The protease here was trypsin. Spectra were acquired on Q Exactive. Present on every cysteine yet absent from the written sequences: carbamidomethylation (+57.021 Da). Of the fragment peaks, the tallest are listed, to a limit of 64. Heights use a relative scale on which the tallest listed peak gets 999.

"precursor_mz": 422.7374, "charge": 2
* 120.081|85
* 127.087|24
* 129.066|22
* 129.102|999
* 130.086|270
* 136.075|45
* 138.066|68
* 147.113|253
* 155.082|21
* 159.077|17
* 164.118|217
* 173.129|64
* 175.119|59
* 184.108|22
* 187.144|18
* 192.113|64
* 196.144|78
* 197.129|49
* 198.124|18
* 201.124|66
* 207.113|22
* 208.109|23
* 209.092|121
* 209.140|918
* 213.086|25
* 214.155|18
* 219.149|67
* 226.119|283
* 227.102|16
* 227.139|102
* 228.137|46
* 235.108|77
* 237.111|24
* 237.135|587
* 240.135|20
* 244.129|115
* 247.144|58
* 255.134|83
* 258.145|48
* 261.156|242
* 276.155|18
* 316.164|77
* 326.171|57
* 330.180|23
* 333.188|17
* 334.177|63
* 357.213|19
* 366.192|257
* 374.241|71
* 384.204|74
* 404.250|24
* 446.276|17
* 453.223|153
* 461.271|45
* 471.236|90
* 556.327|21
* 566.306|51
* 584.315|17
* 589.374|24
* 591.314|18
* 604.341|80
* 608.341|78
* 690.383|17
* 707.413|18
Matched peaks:
129.102	y1-H2O+
209.140	a2+
237.135	b2+
130.086	y1-NH3+
366.192	b3-H2O+
147.113	y1+
261.156	y2+
453.223	b4-H2O+
244.129	y2-NH3+
471.236	b4+
120.081	immonium F
608.341	y5+
235.108	int. FS
316.164	int. VFS-H2O
384.204	b3+
374.241	y3+
219.149	int. VF-CO
201.124	int. SL
173.129	int. SL-CO
334.177	int. VFS
247.144	int. VF
566.306	b5-H2O+
461.271	y4+
207.113	int. FS-CO
556.327	a5+
357.213	y3-NH3+
707.413	y6+
591.314	y5-NH3+
690.383	y6-NH3+
584.315	b5+
Candidate: HVFSLNK
Match probability: 99%
Matched intensity: 73%
Cleavages seen: 6 of 6
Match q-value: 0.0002
Precursor neutral mass: 843.460 Da